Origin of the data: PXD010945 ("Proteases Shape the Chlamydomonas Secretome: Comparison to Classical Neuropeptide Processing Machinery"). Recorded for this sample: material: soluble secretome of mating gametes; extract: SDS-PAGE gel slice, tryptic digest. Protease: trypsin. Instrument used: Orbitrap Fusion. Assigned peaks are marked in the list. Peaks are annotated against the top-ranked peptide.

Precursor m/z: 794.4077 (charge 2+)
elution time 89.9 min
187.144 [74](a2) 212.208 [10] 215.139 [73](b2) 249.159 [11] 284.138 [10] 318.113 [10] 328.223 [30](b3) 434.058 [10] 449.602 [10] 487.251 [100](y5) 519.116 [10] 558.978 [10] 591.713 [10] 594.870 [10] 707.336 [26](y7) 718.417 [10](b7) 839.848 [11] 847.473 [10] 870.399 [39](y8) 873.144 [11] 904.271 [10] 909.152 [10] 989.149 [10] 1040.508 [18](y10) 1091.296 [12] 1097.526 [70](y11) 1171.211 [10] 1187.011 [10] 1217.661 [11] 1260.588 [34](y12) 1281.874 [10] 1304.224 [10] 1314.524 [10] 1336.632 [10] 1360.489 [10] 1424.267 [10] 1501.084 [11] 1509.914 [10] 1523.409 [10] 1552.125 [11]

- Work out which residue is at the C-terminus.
  It is lysine (K).

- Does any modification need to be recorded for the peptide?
  No reportable modification.

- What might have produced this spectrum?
  TLLYGGIYGYPGDAK
Confidence: 0.99

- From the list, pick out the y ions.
  y5, y7, y8, y10, y11 and y12.

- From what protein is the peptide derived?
  fructose-bisphosphatase (CHLRE_12g510650v5, A8IKQ0), residues 336 to 350.